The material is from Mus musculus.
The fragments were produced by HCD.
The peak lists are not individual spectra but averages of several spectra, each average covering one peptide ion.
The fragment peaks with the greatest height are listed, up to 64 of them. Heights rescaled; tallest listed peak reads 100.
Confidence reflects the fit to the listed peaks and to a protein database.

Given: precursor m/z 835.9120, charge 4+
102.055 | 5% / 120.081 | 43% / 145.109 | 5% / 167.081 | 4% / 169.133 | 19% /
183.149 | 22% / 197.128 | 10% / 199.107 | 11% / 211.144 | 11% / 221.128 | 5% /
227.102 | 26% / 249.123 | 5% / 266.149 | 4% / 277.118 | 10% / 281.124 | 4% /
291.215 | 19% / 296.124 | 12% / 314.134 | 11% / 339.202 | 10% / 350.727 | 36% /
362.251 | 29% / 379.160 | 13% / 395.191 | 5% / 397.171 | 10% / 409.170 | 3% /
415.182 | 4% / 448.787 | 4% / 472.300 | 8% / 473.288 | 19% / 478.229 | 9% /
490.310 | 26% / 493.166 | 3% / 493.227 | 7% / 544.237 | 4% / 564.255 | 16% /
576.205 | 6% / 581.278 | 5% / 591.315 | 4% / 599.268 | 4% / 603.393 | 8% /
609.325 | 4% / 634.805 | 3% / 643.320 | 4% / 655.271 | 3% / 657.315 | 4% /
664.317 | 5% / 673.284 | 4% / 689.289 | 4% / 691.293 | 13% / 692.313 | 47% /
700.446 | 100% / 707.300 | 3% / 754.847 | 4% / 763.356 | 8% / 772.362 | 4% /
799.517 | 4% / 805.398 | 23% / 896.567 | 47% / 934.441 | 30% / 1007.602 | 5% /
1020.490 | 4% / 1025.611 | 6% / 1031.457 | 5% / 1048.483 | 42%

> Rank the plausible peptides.
(+144.10)-STC(+57.02)AQLENPS(+79.97)VETLPESTFEPVPIQAK(+144.10) (prob. 85%); alternatively (+144.10)-STC(+57.02)AQLENPSVET(+79.97)LPESTFEPVPIQAK(+144.10) (prob. 5%)
Positional isomers that this scan does not fully resolve.

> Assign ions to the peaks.
y1 291.215
y2 362.251
y3 490.310
y4 603.393
y5 700.446
y5^2+ 350.727
y6 799.517
y7 896.567
y7^2+ 448.787
y8 1025.611
b4 564.255
b5 692.313
b6 805.398
b7 934.441
b8 1048.483
y3-H2O 472.300
y3-NH3 473.288
y8-H2O 1007.602
b8-NH3 1031.457
a5 664.317
a8 1020.490
int. PV-CO 169.133
int. LP-CO 183.149
int. PV 197.128
int. PE-CO 199.107
int. LP 211.144
int. TF-CO 221.128
int. PE 227.102
int. TF 249.123
int. FE 277.118
int. PES-H2O 296.124
int. PES 314.134
int. PIQ 339.202
int. PEST 415.182
int. PS(+79.97)VE 493.166
int. PESTFE 691.293
int. PS(+79.97)VETL 707.300
Imm-E 102.055
Imm-F 120.081
intact tag 145.109

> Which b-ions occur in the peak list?
b4, b5, b6, b7 and b8.

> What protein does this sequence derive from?
Angiotensinogen (Agt, P11859), residues 40 to 66.

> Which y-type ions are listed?
y1, y2, y3, y4, y5, y6, y7 and y8.